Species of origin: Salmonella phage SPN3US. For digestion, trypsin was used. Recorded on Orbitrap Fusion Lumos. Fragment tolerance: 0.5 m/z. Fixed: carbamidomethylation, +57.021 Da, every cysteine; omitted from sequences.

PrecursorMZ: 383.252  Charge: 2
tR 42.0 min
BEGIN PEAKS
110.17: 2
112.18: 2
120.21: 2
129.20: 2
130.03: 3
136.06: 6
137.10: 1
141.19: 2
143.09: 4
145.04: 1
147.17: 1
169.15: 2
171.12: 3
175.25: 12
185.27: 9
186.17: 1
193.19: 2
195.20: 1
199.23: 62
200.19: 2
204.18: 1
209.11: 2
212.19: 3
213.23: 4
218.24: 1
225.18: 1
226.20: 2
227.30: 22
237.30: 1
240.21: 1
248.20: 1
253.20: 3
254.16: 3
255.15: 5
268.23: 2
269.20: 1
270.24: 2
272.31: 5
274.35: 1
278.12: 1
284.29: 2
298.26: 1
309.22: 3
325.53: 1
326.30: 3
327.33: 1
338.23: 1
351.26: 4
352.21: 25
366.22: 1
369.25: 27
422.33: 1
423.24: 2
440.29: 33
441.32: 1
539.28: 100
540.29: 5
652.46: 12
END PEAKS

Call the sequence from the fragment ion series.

Precursor: m/z 383.252; charge: 2+; neutral mass: 764.489 Da.

y series (read from the C-terminus; start 19.018, water plus a proton):
y1 175.25: +156.23 = R
y2 272.31: +97.06 = P
y3 369.25: +96.94 = P
y4 440.29: +71.04 = A
y5 539.28: +98.99 = V
y6 652.46: +113.18 = L/I
The gap from the last y ion to the whole peptide (MH+) is 113.04, which corresponds to L/I

b ladder, read from the N-terminal end, beginning with a proton (1.007):
b2 227.30: +226.29 = a gap that may be E + P, or L/I + L/I (this step gives no order)
b3 326.30: +99.00 = V

So the match is IIVAPPR, and its mass works out to 764.491 Da. The ladders do not distinguish L from I.

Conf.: very high
Fragment annotation: 175.25 y1 | 272.31 y2 | 369.25 y3 | 440.29 y4 | 539.28 y5 | 652.46 y6 | 227.30 b2 | 326.30 b3 | 254.16 y2-H2O | 255.15 y2-NH3 | 351.26 y3-H2O | 352.21 y3-NH3 | 423.24 y4-NH3 | 309.22 b3-NH3 | 199.23 a2 | 441.32 y4 iso1 | 540.29 y5 iso1